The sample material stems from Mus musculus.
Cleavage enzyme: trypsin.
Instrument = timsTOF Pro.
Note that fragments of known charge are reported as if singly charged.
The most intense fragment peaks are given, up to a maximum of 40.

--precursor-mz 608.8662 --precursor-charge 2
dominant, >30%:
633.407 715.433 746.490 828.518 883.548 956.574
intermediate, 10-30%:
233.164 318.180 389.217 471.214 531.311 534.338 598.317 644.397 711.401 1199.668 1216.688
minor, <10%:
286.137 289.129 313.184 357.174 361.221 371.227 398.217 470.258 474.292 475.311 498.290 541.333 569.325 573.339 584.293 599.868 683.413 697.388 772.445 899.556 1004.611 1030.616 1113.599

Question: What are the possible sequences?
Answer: FIGAIAIGDLVK (confidence 0.99)

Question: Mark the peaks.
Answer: 474.292 [y(4)+]; 531.311 [y(5)+]; 644.397 [y(6)+]; 715.433 [y(7)+]; 828.518 [y(8)+]; 899.556 [y(9)+]; 956.574 [y(10)+]; 318.180 [b(3)+]; 389.217 [b(4)+]; 573.339 [b(6)+]; 233.164 [a(2)+]; 361.221 [a(4)+]; 599.868 [precursor-H2O++]; 286.137 [int IGD]; 313.184 [int GAIA]; 357.174 [int AIGD]

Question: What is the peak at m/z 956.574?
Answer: You are looking at y(10)+ at m/z 956.574, which corresponds to the last 10 residues (GAIAIGDLVK), charge 1+.

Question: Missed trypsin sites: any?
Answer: None were missed.

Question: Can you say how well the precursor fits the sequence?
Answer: We calculate m/z 608.8686, so the error is -4.0 ppm.

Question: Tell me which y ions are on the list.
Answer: y4, y5, y6, y7, y8, y9 and y10.